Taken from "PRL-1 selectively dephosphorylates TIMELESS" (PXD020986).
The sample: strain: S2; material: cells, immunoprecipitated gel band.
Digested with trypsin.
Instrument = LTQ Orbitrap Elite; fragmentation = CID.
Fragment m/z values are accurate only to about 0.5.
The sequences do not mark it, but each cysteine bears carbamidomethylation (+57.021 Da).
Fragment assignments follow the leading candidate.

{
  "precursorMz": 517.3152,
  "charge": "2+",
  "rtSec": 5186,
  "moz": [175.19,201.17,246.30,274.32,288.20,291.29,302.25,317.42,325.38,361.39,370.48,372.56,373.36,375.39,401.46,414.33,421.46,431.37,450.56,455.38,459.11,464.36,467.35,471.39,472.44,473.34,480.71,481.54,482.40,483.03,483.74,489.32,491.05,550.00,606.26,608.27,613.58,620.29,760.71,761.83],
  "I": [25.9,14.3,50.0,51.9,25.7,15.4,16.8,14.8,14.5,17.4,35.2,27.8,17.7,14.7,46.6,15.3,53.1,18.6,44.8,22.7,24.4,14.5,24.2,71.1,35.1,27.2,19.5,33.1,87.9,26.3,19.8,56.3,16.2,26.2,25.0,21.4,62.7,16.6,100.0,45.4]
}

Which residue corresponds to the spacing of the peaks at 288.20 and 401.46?
The interval measures 113.26 and matches leucine or isoleucine (L/I), residue mass 113.08.

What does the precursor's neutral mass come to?
1032.616 Da, where the mass equals 2 times (m/z − 1.00728).

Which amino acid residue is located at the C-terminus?
Arginine (R)

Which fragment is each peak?
175.19: y1, 246.30: a2, 274.32: b2, 288.20: y2, 401.46: y3, 421.46: b3, 613.58: y5, 760.71: y6, 761.83: y6 isotope

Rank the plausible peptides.
CLFVLLLR
Match confidence: fairly confident

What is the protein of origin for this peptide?
Protein timeless (tim, P49021), residues 729 to 736.

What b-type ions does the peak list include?
b2 and b3.